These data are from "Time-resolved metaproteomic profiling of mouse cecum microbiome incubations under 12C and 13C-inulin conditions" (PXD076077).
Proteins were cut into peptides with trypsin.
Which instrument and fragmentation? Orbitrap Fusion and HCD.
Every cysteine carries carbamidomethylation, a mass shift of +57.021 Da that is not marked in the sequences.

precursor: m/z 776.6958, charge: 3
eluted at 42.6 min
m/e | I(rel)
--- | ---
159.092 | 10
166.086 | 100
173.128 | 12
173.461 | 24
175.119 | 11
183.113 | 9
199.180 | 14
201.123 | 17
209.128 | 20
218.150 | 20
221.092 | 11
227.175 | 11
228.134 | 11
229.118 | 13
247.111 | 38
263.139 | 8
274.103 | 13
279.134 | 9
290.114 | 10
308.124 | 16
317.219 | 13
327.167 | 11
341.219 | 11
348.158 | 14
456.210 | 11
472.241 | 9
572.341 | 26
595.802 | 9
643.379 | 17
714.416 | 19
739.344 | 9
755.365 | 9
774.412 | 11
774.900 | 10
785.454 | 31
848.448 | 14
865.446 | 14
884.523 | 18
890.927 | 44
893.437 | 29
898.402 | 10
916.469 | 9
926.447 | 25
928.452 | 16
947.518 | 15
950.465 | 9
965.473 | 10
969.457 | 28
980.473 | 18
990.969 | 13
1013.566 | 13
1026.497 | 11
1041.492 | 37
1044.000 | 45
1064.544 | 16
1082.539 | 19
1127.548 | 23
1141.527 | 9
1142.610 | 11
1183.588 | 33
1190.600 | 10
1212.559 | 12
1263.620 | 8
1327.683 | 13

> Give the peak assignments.
| m/z | ion |
|---|---|
| 218.150 | y2 +AK |
| 317.219 | y3 +V |
| 898.402 | y7 |
| 1026.497 | y8 +K |
| 1141.527 | y9 +D |
| 1212.559 | y10 +A |
| 890.927 | y15(2+) |
| 926.447 | y16(2+) +A |
| 990.969 | y17(2+) +E |
| 1041.492 | y18(2+) +T |
| 247.111 | b2 +VM(ox) |
| 348.158 | b3 +T |
| 201.123 | y2-NH3 |
| 183.113 | b2-CH4SO |
| 755.365 | p-CH4SO(3+) |
| 327.167 | internal-PTQ |
| 456.210 | internal-PTQE |
| 472.241 | internal-TQEL |

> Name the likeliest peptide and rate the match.
VM(ox)TEAPTQELADKYCEEVAK
ID confidence: firm
Close rivals: n/a

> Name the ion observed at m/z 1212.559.
For m/z 1212.559, the assignment is y10: the last 10 residues (ADKYCEEVAK), charge 1+.